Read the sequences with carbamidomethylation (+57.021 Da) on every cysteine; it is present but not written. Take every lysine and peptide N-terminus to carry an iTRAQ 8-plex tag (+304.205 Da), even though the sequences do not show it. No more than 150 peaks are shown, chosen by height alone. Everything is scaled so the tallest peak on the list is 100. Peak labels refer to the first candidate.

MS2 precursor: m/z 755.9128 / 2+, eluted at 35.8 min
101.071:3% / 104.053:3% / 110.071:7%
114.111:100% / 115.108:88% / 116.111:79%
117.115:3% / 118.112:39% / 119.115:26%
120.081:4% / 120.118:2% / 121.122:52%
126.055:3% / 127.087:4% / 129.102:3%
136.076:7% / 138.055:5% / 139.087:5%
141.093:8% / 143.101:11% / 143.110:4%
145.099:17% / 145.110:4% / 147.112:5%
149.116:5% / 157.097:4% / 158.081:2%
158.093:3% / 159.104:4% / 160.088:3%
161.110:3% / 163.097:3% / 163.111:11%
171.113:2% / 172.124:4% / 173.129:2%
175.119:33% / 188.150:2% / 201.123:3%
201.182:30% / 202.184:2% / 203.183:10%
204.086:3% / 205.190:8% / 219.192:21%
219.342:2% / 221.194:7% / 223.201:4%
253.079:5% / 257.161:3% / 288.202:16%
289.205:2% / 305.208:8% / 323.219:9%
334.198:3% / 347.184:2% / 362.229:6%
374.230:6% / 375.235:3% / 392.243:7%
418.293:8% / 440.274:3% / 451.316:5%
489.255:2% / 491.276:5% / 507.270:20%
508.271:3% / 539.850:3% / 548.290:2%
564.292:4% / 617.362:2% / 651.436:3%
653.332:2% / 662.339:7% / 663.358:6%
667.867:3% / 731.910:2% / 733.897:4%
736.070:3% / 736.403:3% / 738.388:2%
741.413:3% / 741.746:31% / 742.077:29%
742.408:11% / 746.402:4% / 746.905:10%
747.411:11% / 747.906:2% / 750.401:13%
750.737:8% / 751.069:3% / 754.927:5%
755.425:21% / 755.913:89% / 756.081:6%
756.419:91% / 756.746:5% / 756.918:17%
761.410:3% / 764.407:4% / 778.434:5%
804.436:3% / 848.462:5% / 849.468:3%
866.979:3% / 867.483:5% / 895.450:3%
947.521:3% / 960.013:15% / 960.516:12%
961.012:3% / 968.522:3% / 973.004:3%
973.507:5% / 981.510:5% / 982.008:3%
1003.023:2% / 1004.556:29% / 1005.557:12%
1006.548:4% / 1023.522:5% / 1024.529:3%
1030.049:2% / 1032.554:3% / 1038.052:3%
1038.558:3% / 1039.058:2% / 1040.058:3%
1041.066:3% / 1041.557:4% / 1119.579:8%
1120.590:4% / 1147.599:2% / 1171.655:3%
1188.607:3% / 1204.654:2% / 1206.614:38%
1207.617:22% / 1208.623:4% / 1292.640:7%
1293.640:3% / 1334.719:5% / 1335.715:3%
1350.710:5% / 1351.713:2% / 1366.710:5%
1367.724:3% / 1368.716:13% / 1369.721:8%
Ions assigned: 175.119 = y(1)+; 747.411 = y(6)+; 848.462 = y(7)+; 947.521 = y(8)+; 1004.556 = y(9)+; 1119.579 = y(10)+; 392.243 = b(1)+; 507.270 = b(2)+; 564.292 = b(3)+; 663.358 = b(4)+; 764.407 = b(5)+; 895.450 = b(6)+; 158.093 = y(1)-NH3+; 257.161 = y(2)-NH3+; 489.255 = b(2)-H2O+; 746.402 = b(5)-H2O+; 746.905 = p-H2O++; 755.913 = p++; 101.071 = immonium Q; 104.053 = immonium M; 114.111 = reporter; 115.108 = reporter; 116.111 = reporter; 117.115 = reporter; 118.112 = reporter; 119.115 = reporter; 120.118 = reporter; 121.122 = reporter; 508.271 = b(2)+ M+1; 756.419 = p++ M+1; 756.918 = p++ M+2; 849.468 = y(7)+ M+1; 1005.557 = y(9)+ M+1; 1120.590 = y(10)+ M+1
Call: SDGVTMQLTVR
Est. probability: 99%
Alternative assignments: n/a
Modified residues: only the fixed ones | Molecular formula: C56[13C]7H111N18[15N]O21S | Monoisotopic mass: 1509.8128 Da | Mass error: -1.1 ppm | Matched intensity: 52% | Bonds covered: 7 of 10 | Species: Penaeus vannamei | Order not shown by the fragments: Q7-V10

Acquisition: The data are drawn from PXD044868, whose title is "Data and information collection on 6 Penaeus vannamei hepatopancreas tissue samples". Species: Penaeus vannamei. Sample conditions: material: hepatopancreas; treatment: white spot syndrome virus infection; time: 12 h post infection. Proteins were cut into peptides with trypsin. Data acquired on Q Exactive HF.